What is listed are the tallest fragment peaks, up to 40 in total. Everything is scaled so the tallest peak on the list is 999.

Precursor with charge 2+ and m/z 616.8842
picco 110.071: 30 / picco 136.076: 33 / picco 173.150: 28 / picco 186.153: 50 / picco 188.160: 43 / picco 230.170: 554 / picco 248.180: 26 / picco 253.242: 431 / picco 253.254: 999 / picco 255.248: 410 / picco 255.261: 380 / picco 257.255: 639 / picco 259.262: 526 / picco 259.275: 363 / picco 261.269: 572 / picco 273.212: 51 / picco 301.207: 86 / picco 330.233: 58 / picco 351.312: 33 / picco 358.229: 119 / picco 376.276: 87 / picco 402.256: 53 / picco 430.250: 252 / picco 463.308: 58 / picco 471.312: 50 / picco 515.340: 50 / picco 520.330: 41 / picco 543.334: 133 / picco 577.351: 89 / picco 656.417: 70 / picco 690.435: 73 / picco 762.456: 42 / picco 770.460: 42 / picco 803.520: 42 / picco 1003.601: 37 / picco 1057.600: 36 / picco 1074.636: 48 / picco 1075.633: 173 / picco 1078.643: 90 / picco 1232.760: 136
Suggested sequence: [TMT6plex]-AEIINSK[TMT6plex]
Estimated probability: 50%
Lower-ranked matches: [TMT6plex]-AELINSK[TMT6plex] [50%]
These differ only by I and L, which have the same mass.
Observed mass: 1231.754 Da
Annotation for the first candidate: 230.17 = intact tag, 273.21 = a1, 301.21 = b1, 376.28 = y1, 430.25 = b2, 463.31 = y2, 515.34 = a3, 543.33 = b3, 577.35 = y3, 656.42 = b4, 690.44 = y4, 770.46 = b5, 803.52 = y5, 1232.76 = prec

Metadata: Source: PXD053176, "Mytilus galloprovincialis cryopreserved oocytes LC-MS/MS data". Material from Mytilus galloprovincialis was analysed. Recorded for this sample: material: oocytes; multiplexed conditions: seawater control, DMSO 1.5 M, ethylene glycol 1.5 M, each cryoprotectant with flash freezing or monitored slow freezing; fraction: 5. The enzyme used for digestion was trypsin. Instrument for these spectra: LTQ Orbitrap Elite.